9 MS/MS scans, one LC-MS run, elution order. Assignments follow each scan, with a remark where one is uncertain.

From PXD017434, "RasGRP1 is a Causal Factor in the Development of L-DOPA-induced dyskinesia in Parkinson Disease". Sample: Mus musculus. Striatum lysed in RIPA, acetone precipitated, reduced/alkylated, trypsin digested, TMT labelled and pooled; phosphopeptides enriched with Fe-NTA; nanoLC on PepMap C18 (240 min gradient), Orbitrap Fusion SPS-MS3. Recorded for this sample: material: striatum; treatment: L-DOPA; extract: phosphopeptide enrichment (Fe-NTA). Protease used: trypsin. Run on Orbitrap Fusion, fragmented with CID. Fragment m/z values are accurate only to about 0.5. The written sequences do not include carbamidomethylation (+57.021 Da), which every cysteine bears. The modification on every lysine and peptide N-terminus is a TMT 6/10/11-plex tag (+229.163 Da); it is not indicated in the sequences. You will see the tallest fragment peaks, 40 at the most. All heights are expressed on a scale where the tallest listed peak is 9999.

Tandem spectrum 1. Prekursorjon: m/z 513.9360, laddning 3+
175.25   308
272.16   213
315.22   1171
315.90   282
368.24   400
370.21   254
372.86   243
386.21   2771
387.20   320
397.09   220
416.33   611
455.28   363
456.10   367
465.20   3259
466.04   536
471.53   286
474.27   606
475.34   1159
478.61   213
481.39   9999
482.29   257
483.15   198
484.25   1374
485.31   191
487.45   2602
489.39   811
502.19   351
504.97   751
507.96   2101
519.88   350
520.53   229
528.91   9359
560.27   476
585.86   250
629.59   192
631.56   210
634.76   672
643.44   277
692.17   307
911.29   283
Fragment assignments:
175.25,y1 +R
272.16,y2 +P
315.22,y3^2 +K
372.86,y4^2 +D
416.33,y5^2 +S
528.91,y7^2 +PQ
484.25,b2 +SS(ph)
911.29,b6
386.21,b2-98
585.86,b7-98^2
481.39,prec-98^3
507.96,prec-18^3
387.20,b2-98 M+1
485.31,b2 M+1
Candidate sequences: {"SS(ph)PQSDKPR": "70%", "S(ph)SPQSDKPR": "30%"}
The doubt is over which residue is modified.
From protein: Disabled homolog 1 (Dab1, P97318)
Protein positions: 432-440

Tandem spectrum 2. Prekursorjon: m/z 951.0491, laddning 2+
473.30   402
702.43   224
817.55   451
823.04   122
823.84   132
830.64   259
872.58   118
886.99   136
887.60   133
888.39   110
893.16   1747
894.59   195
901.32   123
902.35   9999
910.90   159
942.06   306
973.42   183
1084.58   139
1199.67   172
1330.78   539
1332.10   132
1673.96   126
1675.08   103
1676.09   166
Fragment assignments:
473.30,y2 +PK
702.43,b2 +KD
817.55,b3 +D
1330.78,b6-98
902.35,prec-98^2
942.06,prec-18^2
Candidate sequences: {"KDDKSS(ph)PK": "80%", "KDDKS(ph)SPK": "10%"}
The doubt is over which residue is modified.
From protein: Sodium/potassium-transporting ATPase subunit alpha-3 (Atp1a3, Q6PIC6)
Protein positions: 5-12

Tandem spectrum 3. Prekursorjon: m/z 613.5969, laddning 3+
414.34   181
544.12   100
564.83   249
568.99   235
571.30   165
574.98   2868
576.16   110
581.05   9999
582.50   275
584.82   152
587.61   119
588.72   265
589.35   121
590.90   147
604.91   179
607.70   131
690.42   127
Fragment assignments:
574.98,b7^2
581.05,prec-98^3
Candidate sequences: {"HMS(ph)SMEHSEEGLR": "55%", "HMSS(ph)MEHSEEGLR": "35%"}
The doubt is over which residue is modified.
From protein: BCAS3 microtubule associated cell migration factor (Bcas3, Q8CCN5)
Protein positions: 847-859

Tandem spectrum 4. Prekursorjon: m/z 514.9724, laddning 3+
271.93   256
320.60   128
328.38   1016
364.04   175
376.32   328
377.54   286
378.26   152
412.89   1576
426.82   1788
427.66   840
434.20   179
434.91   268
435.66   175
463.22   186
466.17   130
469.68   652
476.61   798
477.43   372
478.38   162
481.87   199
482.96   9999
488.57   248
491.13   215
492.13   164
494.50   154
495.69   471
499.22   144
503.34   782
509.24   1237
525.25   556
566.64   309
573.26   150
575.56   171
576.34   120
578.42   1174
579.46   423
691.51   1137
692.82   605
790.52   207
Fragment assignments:
376.32,y1 +K
578.42,y3 +TT
691.51,y4 +I
790.52,y5 +V
426.82,b5^2
271.93,b3-98^2
328.38,b4-98^2
509.24,prec-18^3
Candidate sequences: {"RSS(ph)LVITTK": "50%", "RS(ph)SLVITTK": "50%"}
The doubt is over which residue is modified.

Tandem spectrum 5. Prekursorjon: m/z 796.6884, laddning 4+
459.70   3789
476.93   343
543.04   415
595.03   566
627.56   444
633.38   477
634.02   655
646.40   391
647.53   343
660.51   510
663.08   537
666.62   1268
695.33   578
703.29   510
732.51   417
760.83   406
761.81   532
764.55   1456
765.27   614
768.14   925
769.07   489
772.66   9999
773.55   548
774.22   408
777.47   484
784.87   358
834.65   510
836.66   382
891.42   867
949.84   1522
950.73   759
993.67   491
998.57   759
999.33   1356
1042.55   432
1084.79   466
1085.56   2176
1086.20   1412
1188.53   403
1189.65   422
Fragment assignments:
459.70,y4^2
998.57,y12^2
646.40,b4
891.42,b7 +TSG
1188.53,b10 +PLS
764.55,y8-98^2
836.66,y10-98^2
1085.56,b18-98^2
949.84,y12-98^2 or y11^2
772.66,prec-98^4
Candidate sequences: {"TESVTSGPLSPEGSPSKS(ph)PSKK": "50%", "TESVTSGPLSPEGS(ph)PSKSPSKK": "30%", "TESVTSGPLSPEGSPSKSPS(ph)KK": "10%", "TESVTSGPLSPEGSPS(ph)KSPSKK": "5%"}
The doubt is over which residue is modified.
From protein: Beta-adducin (Add2, Q9QYB8)
Protein positions: 683-704

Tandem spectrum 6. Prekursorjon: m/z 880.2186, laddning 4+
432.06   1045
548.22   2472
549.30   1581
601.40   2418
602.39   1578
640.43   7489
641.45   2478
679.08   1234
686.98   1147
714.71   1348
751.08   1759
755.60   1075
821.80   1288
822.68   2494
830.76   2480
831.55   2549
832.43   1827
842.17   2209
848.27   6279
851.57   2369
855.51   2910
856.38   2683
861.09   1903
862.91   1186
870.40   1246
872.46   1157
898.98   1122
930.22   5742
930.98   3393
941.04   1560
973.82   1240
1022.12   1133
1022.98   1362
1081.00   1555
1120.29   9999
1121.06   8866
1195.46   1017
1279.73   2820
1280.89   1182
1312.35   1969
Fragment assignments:
601.40,y3 +PQK
1279.73,y10
640.43,y10^2
830.76,y14^2
930.22,b14^2
1022.12,b16^2 +PS
1120.29,b18^2 +PV
1280.89,y10 M+1
Candidate sequences: {"AAEEKEPAAPAS(ph)PAPSPVPSPTPAQPQK": "40%", "AAEEKEPAAPASPAPS(ph)PVPSPTPAQPQK": "20%"}
The doubt is over which residue is modified.

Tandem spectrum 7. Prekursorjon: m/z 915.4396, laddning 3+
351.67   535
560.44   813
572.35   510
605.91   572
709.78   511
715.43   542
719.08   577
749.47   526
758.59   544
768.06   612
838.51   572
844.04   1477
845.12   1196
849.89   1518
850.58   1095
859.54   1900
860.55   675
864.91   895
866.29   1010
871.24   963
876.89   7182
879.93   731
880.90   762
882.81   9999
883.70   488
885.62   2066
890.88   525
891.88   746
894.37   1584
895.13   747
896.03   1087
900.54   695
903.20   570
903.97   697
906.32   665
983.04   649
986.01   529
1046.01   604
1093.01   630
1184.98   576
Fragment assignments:
560.44,y3 +LAK
859.54,y6 +PSD
605.91,y9^2 +PSS(ph)
1093.01,b15^2
1184.98,b17^2 +LA
896.03,y14-18^2
719.08,b9-98^2
894.37,b12-98^2
983.04,b13-18^2
882.81,prec-98^3
860.55,y6 M+1
Candidate sequences: {"KDSFSQESS(ph)PSS(ph)PSDLAK": "45%", "KDSFSQES(ph)SPSS(ph)PSDLAK": "10%", "KDS(ph)FSQESSPSS(ph)PSDLAK": "10%", "KDSFSQESS(ph)PS(ph)SPSDLAK": "10%"}
The doubt is over which residue is modified.

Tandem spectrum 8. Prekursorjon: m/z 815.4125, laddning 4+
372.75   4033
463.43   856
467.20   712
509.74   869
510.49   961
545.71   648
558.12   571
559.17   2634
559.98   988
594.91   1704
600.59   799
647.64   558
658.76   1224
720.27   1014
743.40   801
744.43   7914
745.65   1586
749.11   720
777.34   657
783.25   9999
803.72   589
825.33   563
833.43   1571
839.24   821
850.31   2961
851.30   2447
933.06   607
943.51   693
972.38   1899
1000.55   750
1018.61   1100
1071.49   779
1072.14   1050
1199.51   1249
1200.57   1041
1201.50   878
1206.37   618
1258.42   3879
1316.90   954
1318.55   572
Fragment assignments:
463.43,y2 +SK
647.64,y4 +PS
744.43,y5 +P
372.75,y5^2
943.51,y7 +QA
972.38,y18^2
1318.55,y25^2
1018.61,b8
594.91,b10^2 +VA
1316.90,b11 +Q
1258.42,b24^2
850.31,b6 or b15-18^2
Candidate sequences: {"AAAT(ph)PEPAVAQPDSTALEGATGQAPPSSK": "90%"}
Modified residues: phosphorylation on T4
Molecular formula: C131[13C]8H227N34[15N]2O51P
Theoretical neutral mass: 3257.6223 Da
Mass error: -0.4 ppm
Share of listed intensity explained: 42%
From protein: CaM kinase-like vesicle-associated protein (Camkv, Q3UHL1)
Protein positions: 467-495

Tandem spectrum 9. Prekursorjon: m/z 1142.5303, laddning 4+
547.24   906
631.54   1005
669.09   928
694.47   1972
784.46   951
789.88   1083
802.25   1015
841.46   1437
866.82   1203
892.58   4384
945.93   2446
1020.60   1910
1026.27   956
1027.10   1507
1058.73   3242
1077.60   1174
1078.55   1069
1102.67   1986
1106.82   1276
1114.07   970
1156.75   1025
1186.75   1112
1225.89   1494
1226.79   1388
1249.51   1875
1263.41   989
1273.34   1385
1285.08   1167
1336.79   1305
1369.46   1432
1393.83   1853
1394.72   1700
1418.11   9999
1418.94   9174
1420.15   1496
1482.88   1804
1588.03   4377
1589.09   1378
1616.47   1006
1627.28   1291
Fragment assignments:
784.46,y21^3
1418.11,y26^2
945.93,y26^3
1482.88,y27^2 +E
1588.03,y29^2 +PL
1616.47,y30^2 +G
547.24,b3 +TSE
694.47,b4 +F
892.58,b6 +PT
1102.67,b8 +PL
1336.79,b10 +FS
669.09,b10^2
1393.83,b11 +G
1369.46,y26-98^2 or y25^2
1394.72,b11 M+1
Candidate sequences: {"TSEFPTPLFSGPLEPVACGSVISEGSPLTEQEESS(ph)PSHDR": "40%", "TSEFPTPLFSGPLEPVACGSVISEGS(ph)PLTEQEESSPSHDR": "20%", "TSEFPTPLFSGPLEPVACGSVISEGSPLTEQEESSPS(ph)HDR": "10%", "TSEFPTPLFSGPLEPVACGSVISEGSPLTEQEES(ph)SPSHDR": "10%"}
The doubt is over which residue is modified.